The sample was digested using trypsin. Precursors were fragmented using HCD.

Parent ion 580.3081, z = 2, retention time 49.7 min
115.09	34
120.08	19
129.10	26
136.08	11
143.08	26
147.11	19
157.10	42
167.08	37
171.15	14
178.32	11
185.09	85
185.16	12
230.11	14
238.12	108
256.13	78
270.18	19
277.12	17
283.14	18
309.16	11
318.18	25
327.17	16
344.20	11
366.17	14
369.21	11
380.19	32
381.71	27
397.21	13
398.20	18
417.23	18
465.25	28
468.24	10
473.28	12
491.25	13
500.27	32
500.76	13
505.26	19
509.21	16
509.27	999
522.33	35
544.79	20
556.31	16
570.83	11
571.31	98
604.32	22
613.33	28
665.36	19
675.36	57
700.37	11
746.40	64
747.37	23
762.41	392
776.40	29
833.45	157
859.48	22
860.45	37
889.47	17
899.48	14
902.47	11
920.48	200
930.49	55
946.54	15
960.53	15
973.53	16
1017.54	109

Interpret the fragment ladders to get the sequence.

A neutral mass of 1158.602 Da follows from the precursor at m/z 580.3081 with charge 2+.

The y series is read from the C-terminus and starts from water plus a proton (19.018):
y1 147.11: +128.09 = K
y3 318.18: +171.07 = a gap (could be G + N, in either order)
y4 465.25: +147.07 = F
y6 665.36: +200.11 = a gap (could be L/I + S, or T + V, in either order)
y7 762.41: +97.05 = P
y8 833.45: +71.04 = A
y9 920.48: +87.03 = S
y10 1017.54: +97.06 = P
End of the y ladder to MH+: 142.07 = a gap consistent with A + A

Starting from a proton (1.007), the b series reads from the N-terminus:
b2 143.08: +142.07 = a gap consistent with A + A
b4 327.17: +184.09 = a gap (could be P + S, in either order)
b5 398.20: +71.03 = A

Sequence with mass gaps: [gap 142.07]PSAP[gap 200.11]F[gap 171.07]K.

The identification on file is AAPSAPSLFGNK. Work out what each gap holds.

The gap of 142.07 is AA, calculated 142.074.
The gap of 200.11 is SL, calculated 200.116.
The gap of 171.07 is GN, calculated 171.064.
The peptide's calculated mass is 1158.603 Da.

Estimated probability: 99%
Ion assignments:
509.27	y10++
762.41	y7
920.48	y9
833.45	y8
1017.54	y10
238.12	internal APS-H2O
571.31	prec-H2O++
185.09	internal PS
256.13	internal APS
157.10	internal PS-CO
167.08	internal PS-H2O
115.09	a2
500.27	y10-H2O++
380.19	b5-H2O
465.25	y4
381.71	y7++
143.08	b2
129.10	y1-H2O
318.18	y3
544.79	y11++
147.11	y1
120.08	imm. F
665.36	y6
417.23	y8++
398.20	b5
327.17	b4
500.76	y10-NH3++
902.47	y9-H2O
369.21	internal APSL
309.16	b4-H2O